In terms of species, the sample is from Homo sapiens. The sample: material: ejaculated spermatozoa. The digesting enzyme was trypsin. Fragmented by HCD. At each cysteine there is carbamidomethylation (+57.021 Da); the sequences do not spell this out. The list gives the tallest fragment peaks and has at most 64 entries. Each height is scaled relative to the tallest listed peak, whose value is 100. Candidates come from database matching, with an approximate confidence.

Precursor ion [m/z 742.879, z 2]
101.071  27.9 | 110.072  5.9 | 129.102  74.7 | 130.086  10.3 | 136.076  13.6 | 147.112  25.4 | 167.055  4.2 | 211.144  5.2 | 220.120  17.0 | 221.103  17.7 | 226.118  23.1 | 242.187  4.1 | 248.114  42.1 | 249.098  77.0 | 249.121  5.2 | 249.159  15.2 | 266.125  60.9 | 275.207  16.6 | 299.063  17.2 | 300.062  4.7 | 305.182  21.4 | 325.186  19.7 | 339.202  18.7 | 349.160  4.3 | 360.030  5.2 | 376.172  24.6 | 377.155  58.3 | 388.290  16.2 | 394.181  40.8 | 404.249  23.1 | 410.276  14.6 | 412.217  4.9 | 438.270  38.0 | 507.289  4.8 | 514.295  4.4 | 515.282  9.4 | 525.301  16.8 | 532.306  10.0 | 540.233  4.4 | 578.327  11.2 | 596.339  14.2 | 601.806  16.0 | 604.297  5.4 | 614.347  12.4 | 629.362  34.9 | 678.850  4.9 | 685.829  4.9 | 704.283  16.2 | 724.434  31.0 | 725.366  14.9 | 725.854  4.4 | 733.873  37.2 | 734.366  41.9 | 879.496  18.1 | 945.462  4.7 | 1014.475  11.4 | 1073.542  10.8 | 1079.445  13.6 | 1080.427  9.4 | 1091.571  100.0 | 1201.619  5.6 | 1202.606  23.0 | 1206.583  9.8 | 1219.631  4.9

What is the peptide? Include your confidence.
QHQPDTFQDLKK (prob. 0.99)

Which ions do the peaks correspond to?
1091.571  y9
249.098  b2-NH3
129.102  y1-H2O
266.125  b2
377.155  b3-NH3
248.114  b2-H2O
734.366  precursor-NH3++
394.181  b3
733.873  precursor-H2O++
101.071  a1
147.112  y1
376.172  b3-H2O
226.118  QP internal
1202.606  y10-NH3
879.496  y7
275.207  y2
388.290  y3
704.283  PDTFQD internal
601.806  y10-NH3++
1079.445  b9-H2O
614.347  y5-NH3
130.086  y1-NH3
1080.427  b9-NH3
110.072  immonium H
1201.619  y10-H2O
249.121  TF internal
678.850  y11++
1219.631  y10
540.233  b9-H2O++
242.187  LK internal